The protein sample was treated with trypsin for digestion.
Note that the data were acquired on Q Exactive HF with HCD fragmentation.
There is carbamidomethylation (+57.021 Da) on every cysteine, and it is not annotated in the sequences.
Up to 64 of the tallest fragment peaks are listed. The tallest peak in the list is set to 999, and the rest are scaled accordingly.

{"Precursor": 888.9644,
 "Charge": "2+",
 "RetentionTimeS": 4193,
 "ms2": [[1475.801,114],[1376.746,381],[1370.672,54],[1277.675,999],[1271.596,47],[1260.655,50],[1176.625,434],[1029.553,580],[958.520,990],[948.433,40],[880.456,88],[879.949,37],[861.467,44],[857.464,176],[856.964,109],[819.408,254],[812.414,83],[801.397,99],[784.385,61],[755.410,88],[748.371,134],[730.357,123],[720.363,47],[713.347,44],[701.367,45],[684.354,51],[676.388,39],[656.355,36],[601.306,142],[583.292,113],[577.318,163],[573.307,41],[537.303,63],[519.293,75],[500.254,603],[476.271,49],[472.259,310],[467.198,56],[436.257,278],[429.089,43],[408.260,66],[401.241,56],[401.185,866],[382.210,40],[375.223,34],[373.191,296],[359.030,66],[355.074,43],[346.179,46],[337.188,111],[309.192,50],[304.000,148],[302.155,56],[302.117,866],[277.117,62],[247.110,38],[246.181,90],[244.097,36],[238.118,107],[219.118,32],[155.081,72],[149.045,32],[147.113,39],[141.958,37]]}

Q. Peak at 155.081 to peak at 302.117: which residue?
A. The spacing of 147.036 matches methionine (M) with oxidation, whose residue mass is 147.035.

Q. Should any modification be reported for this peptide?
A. Yep: oxidation on M3.

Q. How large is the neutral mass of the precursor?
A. First m/z − 1.00728, then × 2: 1775.914 Da.

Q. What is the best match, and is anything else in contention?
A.
1. PGM[+15.9949]VVTFAPANVTTEVK (99%)

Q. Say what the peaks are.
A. 147.11 y1 | 246.18 y2 | 375.22 y3 | 476.27 y4 | 577.32 y5 | 676.39 y6 | 861.47 y8 | 958.52 y9 | 1029.55 y10 | 1176.63 y11 | 1277.68 y12 | 1376.75 y13 | 1475.80 y14 | 155.08 b2 | 302.12 b3 | 401.19 b4 | 500.25 b5 | 601.31 b6 | 748.37 b7 | 819.41 b8 | 1260.66 y12-NH3 | 238.12 b3-CH4SO | 337.19 b4-CH4SO | 436.26 b5-CH4SO | 537.30 b6-CH4SO | 583.29 b6-H2O | 730.36 b7-H2O | 755.41 b8-CH4SO | 801.40 b8-H2O | 373.19 a4 | 472.26 a5 | 573.31 a6 | 856.96 prec-CH4SO^2 | 880.46 prec-NH3^2 | 219.12 int M[+15.9949]V-CO | 247.11 int M[+15.9949]V | 346.18 int M[+15.9949]VV | 382.21 int PANV | 857.46 prec-CH4SO^2 iso1

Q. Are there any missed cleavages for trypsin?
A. There are none.

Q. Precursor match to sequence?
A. The theoretical m/z is 888.9637, which gives an error of +0.8 ppm.